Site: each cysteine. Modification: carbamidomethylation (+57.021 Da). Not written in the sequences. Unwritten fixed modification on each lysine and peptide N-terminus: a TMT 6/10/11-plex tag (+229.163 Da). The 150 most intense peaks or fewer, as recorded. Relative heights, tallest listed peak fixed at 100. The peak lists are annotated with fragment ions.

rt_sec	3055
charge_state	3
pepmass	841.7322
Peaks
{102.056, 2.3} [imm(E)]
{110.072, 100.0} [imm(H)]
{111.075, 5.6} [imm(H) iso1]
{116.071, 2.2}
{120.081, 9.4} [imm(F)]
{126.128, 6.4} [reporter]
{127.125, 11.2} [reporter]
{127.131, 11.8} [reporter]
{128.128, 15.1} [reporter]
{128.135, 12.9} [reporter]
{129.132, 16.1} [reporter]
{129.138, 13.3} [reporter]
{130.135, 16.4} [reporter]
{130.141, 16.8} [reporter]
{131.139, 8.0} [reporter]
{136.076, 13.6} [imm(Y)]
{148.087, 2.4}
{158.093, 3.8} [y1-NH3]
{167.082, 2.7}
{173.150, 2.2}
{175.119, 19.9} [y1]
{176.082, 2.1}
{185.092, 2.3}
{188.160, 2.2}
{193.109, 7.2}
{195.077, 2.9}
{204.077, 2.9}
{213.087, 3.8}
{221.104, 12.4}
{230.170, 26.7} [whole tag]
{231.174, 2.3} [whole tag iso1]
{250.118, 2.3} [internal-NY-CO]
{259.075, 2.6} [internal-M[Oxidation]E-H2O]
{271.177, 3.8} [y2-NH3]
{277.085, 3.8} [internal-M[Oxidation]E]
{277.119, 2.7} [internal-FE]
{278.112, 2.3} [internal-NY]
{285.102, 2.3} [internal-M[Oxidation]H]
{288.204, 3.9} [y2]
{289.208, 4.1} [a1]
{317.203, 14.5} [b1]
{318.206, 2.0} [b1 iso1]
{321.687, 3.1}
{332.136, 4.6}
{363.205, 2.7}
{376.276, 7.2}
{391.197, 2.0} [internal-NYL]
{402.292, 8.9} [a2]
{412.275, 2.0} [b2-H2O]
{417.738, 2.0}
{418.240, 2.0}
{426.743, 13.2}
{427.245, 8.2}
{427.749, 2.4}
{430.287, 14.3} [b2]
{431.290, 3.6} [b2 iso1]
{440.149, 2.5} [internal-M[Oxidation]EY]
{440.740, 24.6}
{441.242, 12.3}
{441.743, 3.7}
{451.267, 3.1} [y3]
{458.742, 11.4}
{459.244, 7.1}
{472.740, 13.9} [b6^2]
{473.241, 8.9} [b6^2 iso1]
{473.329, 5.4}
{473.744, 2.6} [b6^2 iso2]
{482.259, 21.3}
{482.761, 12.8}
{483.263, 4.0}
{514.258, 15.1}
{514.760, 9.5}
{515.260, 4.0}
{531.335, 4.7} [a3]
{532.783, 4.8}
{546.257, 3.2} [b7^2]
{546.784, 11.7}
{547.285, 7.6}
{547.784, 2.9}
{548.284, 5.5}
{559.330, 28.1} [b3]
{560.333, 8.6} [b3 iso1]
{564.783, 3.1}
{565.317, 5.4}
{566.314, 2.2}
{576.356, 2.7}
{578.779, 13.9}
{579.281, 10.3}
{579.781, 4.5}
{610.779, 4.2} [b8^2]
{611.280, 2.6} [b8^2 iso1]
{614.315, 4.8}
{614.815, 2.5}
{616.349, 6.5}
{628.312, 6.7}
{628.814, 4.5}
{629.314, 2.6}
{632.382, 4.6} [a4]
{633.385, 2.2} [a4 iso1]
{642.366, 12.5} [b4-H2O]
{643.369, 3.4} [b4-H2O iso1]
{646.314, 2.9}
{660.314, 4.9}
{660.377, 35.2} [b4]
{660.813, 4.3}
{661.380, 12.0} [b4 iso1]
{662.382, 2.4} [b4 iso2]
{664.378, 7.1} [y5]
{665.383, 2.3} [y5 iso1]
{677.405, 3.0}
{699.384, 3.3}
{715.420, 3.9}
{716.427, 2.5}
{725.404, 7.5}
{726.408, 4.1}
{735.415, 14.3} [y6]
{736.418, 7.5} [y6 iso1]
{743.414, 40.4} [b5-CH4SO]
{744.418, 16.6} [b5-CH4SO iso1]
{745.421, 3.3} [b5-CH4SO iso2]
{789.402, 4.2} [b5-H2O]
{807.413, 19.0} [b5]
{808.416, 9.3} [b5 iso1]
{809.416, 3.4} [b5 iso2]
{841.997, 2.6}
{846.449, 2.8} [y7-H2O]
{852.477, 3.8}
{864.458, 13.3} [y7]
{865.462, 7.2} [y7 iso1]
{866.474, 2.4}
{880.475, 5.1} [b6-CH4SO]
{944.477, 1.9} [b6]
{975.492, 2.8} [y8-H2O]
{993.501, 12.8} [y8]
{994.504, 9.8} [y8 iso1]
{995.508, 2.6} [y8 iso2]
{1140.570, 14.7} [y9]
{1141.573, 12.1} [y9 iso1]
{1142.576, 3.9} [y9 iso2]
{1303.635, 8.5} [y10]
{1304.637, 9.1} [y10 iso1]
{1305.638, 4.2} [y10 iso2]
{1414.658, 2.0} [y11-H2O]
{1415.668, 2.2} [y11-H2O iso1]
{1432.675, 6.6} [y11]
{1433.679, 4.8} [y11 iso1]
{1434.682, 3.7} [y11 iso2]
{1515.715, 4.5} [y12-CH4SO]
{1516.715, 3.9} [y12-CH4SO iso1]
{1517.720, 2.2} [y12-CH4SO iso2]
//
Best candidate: SIETM[Oxidation]HM[Oxidation]EYFEEAVNYLR
Match probability: 99%
Monoisotopic mass: 2522.1661 Da | Mass error: +3.5 ppm | Taxon: Mus musculus | Neutral mass: 2522.175 Da | Order not shown by the fragments: V14-N15

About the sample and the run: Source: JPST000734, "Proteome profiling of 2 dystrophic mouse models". Taxon: Mus musculus. Sample conditions: strain: C57BL/6 background; material: tibialis anterior muscle; health: mixed: healthy and Duchenne muscular dystrophy models; time: 16 weeks of age; multiplexed genotypes: wild type, mdx, mdx52 (3 mice each); fraction: IEF fraction 46. Digestion: trypsin. Measured on Q Exactive (HCD).